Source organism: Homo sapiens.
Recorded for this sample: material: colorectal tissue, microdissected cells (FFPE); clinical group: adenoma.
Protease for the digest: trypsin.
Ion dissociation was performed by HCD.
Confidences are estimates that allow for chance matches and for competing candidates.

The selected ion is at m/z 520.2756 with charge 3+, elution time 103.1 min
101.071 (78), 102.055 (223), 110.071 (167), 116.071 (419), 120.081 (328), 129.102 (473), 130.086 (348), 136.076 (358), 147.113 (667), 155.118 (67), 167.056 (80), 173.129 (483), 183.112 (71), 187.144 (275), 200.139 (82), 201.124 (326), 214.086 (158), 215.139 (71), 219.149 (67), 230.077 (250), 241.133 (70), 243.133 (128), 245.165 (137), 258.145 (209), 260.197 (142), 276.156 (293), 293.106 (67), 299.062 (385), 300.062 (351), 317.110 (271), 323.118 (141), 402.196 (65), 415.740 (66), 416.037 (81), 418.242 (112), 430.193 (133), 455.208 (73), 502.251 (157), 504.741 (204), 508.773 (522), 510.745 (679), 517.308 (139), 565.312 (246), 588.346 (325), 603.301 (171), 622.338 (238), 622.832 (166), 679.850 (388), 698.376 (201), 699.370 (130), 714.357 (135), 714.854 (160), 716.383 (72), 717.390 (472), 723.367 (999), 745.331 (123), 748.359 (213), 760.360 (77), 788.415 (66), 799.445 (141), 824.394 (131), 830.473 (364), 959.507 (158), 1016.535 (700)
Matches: {"LSDNIGELEAVRDK": 0.99}
PTMs: none
Calculated mass: 1557.7999 Da
Taxon: Homo sapiens
Measured neutral mass: 1557.805 Da
Residues the ladder does not order: R12-D13
Fragment matches: y1 147.11, y3 418.24, y4 517.31, y5 588.35, y6 717.39, y7 830.47, y7++ 415.74, y8 959.51, y9 1016.54, y9++ 508.77, y10++ 565.31, y11++ 622.34, y12++ 679.85, y13++ 723.37, b2 201.12, b4 430.19, y1-H2O 129.10, y1-NH3 130.09, y13-H2O++ 714.36, y13-NH3++ 714.85, b2-H2O 183.11, a2 173.13, a4 402.20, int EL-CO 215.14, int DN 230.08, int EL 243.13, int SDN 317.11, imm E 102.06